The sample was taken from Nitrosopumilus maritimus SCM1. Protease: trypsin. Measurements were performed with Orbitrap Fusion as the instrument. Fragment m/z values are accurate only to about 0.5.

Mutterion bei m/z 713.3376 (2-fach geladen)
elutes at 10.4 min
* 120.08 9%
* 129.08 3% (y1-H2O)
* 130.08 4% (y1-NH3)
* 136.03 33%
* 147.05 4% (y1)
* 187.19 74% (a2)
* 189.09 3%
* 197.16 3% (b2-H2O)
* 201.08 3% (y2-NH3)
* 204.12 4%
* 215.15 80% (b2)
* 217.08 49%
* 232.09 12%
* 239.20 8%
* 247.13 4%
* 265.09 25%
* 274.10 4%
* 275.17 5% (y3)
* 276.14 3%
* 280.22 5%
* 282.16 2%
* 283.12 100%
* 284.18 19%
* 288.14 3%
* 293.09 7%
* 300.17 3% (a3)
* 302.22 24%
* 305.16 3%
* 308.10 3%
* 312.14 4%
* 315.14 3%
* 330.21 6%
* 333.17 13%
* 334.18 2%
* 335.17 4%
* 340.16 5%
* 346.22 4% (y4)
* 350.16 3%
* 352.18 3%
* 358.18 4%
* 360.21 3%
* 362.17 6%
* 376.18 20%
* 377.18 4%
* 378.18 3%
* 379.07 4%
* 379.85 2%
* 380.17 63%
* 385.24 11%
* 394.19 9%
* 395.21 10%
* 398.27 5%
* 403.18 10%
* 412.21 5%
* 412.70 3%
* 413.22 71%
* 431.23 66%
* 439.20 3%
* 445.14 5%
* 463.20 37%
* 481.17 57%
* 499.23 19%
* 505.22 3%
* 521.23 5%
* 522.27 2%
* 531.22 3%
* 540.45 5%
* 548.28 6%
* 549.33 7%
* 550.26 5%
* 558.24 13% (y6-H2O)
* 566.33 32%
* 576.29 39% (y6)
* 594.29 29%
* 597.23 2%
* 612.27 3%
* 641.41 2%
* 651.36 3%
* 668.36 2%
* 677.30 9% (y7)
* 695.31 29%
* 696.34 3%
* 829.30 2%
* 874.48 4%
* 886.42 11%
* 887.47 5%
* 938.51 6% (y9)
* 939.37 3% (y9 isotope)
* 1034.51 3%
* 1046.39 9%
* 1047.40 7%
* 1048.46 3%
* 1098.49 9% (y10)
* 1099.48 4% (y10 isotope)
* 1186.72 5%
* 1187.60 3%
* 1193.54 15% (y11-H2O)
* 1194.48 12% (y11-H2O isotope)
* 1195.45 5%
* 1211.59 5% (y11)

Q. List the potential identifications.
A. LTLC(+57.02)NM(+15.99)TTEAGAK (90%)

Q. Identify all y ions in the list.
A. y1, y3, y4, y6, y7, y9, y10 and y11.

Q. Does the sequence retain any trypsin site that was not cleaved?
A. None.